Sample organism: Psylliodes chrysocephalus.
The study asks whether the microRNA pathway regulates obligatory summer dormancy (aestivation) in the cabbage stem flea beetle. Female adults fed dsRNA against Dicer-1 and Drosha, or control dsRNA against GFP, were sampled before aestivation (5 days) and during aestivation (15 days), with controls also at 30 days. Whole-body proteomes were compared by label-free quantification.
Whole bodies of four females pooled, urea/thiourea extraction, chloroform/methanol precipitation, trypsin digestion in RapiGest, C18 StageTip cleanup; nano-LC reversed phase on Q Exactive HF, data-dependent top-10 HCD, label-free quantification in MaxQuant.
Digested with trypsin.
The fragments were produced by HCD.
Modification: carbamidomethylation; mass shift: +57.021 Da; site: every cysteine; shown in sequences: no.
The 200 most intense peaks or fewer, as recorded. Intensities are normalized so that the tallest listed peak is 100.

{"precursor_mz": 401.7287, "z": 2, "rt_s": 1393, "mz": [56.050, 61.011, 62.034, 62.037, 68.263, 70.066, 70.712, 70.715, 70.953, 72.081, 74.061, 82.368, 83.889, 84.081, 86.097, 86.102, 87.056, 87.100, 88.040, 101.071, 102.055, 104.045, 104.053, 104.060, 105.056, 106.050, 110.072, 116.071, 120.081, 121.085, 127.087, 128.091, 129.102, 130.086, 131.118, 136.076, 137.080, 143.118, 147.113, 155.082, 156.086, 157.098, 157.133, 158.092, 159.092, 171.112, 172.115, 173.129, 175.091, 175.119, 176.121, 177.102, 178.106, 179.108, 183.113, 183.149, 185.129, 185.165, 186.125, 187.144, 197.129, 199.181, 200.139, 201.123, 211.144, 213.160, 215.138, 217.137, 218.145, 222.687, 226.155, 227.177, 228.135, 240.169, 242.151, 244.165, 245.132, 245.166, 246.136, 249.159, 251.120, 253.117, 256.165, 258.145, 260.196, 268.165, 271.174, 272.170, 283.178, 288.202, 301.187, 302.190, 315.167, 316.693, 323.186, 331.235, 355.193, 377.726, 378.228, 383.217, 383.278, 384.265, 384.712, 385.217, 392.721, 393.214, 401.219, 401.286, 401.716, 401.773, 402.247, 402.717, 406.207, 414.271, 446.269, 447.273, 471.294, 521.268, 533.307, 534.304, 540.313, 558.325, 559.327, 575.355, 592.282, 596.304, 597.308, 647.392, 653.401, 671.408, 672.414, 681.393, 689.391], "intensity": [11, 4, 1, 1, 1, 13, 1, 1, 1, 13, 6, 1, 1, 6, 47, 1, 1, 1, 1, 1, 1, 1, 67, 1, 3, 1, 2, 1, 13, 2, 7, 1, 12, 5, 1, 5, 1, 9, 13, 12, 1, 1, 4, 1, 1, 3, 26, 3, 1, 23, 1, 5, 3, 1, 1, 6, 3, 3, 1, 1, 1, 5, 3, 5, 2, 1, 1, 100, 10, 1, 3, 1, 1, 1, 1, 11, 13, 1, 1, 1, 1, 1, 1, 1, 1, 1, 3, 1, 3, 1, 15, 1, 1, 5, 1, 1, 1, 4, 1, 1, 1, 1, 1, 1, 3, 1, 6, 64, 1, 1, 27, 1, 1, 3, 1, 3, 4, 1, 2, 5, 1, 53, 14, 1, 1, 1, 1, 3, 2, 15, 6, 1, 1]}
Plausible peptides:
* MLSGIGPK - 0.99
PTMs: none | Formula: C35H63N9O10S | Precursor mass error: +1.2 ppm | Intensity explained: 58% | Bonds covered: 7 of 7 | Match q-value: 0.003 | Neutral mass: 801.443 Da | Residues whose order the peaks leave open: none
Fragment assignments: 70.066 is imm. P; 84.081 is imm. K-NH3; 86.097 is imm. L/I; 87.100 is imm. L/I iso1; 104.053 is imm. M; 105.056 is imm. M iso1; 127.087 is int GP-CO; 128.091 is int GP-CO iso1; 129.102 is y1-H2O; 130.086 is y1-NH3; 143.118 is int GI-CO; 147.113 is y1; 155.082 is int GP; 156.086 is int GP iso1; 171.112 is int GI; 173.129 is int LS-CO; 183.113 is int LS-H2O; 201.123 is int LS; 217.137 is a2; 226.155 is y2-H2O; 228.135 is int GIG; 244.165 is y2; 245.132 is b2; 246.136 is b2 iso1; 258.145 is int LSG; 268.165 is int IGP; 283.178 is y3-H2O; 301.187 is y3; 302.190 is y3 iso1; 315.167 is int SGIG; 392.721 is prec-H2O^2; 393.214 is prec-NH3^2; 414.271 is y4; 471.294 is y5; 540.313 is y6-H2O; 558.325 is y6; 559.327 is y6 iso1; 653.401 is y7-H2O; 671.408 is y7; 672.414 is y7 iso1